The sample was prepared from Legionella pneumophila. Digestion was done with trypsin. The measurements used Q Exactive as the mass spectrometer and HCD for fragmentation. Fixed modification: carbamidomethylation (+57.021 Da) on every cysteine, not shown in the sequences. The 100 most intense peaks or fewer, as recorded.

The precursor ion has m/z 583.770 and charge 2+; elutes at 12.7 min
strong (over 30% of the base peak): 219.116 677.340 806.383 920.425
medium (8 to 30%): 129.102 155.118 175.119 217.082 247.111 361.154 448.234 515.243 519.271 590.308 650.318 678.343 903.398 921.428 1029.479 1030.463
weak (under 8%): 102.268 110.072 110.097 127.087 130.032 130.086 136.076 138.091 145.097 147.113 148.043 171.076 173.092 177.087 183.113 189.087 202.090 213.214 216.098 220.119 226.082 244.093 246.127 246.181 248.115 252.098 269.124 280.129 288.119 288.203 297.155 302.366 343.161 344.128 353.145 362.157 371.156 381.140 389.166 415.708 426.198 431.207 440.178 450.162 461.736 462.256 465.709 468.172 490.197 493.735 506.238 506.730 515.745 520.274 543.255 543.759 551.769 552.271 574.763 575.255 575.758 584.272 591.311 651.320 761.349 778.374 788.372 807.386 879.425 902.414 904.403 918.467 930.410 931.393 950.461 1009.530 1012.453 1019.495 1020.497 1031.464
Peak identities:
y(1)	175.119
y(2)	288.203
y(3)	448.234
y(4)	519.271
y(5)	590.308
y(6)	677.340
y(7)	806.383
y(8)	920.425
y(9)	1019.495
b(2)	247.111
b(3)	361.154
b(4)	490.197
y(3)-NH3	431.207
y(7)-H2O	788.372
y(8)-H2O	902.414
y(8)-NH3	903.398
b(2)-CH4SO	183.113
b(3)-CH4SO	297.155
b(3)-NH3	344.128
b(4)-CH4SO	426.198
b(6)-CH4SO	584.272
a(2)	219.116
parent-CH4SO++	551.769
parent-H2O++	574.763
parent-NH3++	575.255
internal ES-CO	189.087
internal NE-CO	216.098
internal ES	217.082
internal NE-H2O	226.082
internal NE	244.093
internal ESA	288.119
internal VNE	343.161
a(2) isotope	220.119
b(2) isotope	248.115
b(3) isotope	362.157
y(4) isotope	520.274
parent-CH4SO++ isotope	552.271
parent-NH3++ isotope	575.758
y(5) isotope	591.311
y(6) isotope	678.343
y(7) isotope	807.386
y(8)-NH3 isotope	904.403
y(8) isotope	921.428
y(9) isotope	1020.497
Interpretation: M[Oxidation]VNESAACIR
Estimated confidence: 99%
PTMs: oxidation on M1 | Molecular formula: C45H79N15O17S2 | Calculated mass: 1165.5220 Da | Share of listed intensity explained: 73% | Bond coverage: 9 of 9 | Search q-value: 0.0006 | Neutral mass: 1165.525 Da